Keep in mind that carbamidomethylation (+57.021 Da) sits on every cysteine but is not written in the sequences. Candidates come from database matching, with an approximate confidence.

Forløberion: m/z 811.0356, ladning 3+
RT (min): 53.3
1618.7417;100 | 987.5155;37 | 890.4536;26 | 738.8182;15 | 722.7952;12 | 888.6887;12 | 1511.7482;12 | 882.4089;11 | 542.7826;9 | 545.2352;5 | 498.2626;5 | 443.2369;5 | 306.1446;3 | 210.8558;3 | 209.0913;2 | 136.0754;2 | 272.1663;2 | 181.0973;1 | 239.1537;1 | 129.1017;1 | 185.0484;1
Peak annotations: y8 (890.4536), y9 (987.5155), y10++ (542.7826), b13++ (722.7952), y1-H2O (129.1017)
Proposed peptide: KSWADEAEEEDGPPPGFDDIVK (0.60); or something else (0.40)
Measured neutral mass: 2430.085 Da

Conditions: The biological source of the sample is Chlamydomonas reinhardtii. Recorded for this sample: material: cells, membrane-enriched pellet; treatment: UV-B; time: 16 h; medium: High Salt Medium. Protein cleavage by trypsin. Measurements were performed with Q Exactive HF as the instrument.